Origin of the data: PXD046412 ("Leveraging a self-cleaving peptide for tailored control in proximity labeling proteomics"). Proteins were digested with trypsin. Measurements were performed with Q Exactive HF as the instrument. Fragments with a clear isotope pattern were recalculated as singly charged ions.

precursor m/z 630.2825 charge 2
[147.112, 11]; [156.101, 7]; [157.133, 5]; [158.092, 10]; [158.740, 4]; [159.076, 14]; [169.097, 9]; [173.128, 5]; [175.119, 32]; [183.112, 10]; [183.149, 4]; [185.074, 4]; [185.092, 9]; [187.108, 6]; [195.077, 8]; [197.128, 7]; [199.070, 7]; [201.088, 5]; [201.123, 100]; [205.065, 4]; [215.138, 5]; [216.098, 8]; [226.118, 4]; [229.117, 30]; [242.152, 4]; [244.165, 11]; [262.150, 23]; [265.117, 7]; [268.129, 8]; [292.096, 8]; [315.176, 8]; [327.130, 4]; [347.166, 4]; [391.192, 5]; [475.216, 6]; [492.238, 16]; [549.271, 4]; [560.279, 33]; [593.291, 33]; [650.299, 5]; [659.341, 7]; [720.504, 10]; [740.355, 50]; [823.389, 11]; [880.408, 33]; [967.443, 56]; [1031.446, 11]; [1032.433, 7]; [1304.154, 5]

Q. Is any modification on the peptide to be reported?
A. Yes, it bears oxidation on M5.

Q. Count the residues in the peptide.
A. A total of 11 residues.

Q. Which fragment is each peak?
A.
ion	m/z
y(1) +R	175.119
y(2) +S	262.150
y(3) +E	391.192
y(4) +T	492.238
y(5) +T	593.291
y(6) +F	740.355
y(9) +SGM(+15.99)	1031.446
b(2) +DL	229.117
y(1)-NH3	158.092
y(4)-NH3	475.216
y(7)-CH4SO	823.389
y(8)-CH4SO	880.408
y(9)-CH4SO	967.443
a(2)	201.123
int GM(+15.99)	205.065
int SGM(+15.99)	292.096

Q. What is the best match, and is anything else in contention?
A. DLSGM(+15.99)FTTESR
ID confidence: near certain, 99%